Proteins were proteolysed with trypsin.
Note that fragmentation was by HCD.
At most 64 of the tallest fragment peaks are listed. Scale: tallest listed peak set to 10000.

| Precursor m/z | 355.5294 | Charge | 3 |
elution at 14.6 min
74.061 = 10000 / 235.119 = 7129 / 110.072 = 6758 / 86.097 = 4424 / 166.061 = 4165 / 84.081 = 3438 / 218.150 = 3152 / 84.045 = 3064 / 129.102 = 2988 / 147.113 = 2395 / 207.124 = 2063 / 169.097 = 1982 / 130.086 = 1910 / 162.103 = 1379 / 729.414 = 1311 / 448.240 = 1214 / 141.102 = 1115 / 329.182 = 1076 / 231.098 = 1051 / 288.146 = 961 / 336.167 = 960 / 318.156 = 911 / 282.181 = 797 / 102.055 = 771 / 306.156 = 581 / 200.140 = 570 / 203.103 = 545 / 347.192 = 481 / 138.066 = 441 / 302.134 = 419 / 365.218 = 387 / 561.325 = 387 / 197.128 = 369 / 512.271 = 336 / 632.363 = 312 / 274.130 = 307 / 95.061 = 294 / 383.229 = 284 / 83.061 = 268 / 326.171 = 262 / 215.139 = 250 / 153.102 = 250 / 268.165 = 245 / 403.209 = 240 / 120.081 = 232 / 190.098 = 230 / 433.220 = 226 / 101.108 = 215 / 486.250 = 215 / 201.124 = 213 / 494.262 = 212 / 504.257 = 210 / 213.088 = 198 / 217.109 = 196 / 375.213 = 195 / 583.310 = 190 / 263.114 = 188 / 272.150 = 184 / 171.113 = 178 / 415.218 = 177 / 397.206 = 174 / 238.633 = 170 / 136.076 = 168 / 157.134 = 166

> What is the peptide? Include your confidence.
#1 TPHPALTEAK (99%)

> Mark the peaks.
74.061 y1^2
235.119 internal PH
110.072 immonium H
86.097 immonium L/I
84.081 immonium K-NH3
218.150 y2
84.045 immonium E-H2O
129.102 y1-H2O
147.113 y1
207.124 internal PH-CO
169.097 internal PA
130.086 y1-NH3
729.414 y7
448.240 y4
141.102 internal PA-CO
329.182 y3-H2O
231.098 internal TE
336.167 b3
318.156 b3-H2O
282.181 internal PAL
102.055 immonium E
306.156 internal HPA
200.140 y2-H2O
203.103 internal TE-CO
347.192 y3
302.134 internal TEA
561.325 y5
197.128 internal LT-H2O
512.271 internal PALTE
632.363 y6
383.229 internal PALT
215.139 internal LT
403.209 internal PHPA
433.220 b4
101.108 immonium K
486.250 b5-H2O
201.124 y2-NH3
504.257 b5
213.088 internal TE-H2O
583.310 internal PALTEA
171.113 a2
415.218 b8-H2O^2

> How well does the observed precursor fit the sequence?
Since the calculated m/z is 355.5293, the error works out to +0.2 ppm.

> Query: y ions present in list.
y1, y2, y3, y4, y5, y6 and y7.

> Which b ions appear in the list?
b3, b4 and b5.